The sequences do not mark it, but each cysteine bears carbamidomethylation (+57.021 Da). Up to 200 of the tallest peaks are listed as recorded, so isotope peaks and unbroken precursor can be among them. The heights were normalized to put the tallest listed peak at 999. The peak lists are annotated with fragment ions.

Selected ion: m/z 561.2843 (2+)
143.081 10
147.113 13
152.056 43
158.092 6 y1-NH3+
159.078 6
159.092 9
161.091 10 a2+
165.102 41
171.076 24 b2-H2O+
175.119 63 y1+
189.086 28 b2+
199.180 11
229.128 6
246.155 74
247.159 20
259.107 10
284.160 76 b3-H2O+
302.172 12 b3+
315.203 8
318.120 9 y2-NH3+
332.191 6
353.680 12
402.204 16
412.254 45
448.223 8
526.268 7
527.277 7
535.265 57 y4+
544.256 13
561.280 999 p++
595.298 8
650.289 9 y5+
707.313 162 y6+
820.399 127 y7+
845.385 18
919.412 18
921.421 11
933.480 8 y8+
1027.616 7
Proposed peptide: STIIGDSICR (prob. 99%)
Modified residues: only the fixed ones
Monoisotopic mass: 1120.5547 Da
Mass error: -0.5 ppm
Explained intensity: 79%

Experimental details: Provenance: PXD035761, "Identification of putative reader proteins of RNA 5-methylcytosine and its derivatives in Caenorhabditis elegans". The sample derives from Caenorhabditis elegans. Sample details: material: whole worm lysate, RNA bait pulldown; time: gravid adult; medium: NGM plates with E. coli HB101. The digestion used trypsin. MS used: Q Exactive. Note that fragments of known charge are reported as if singly charged.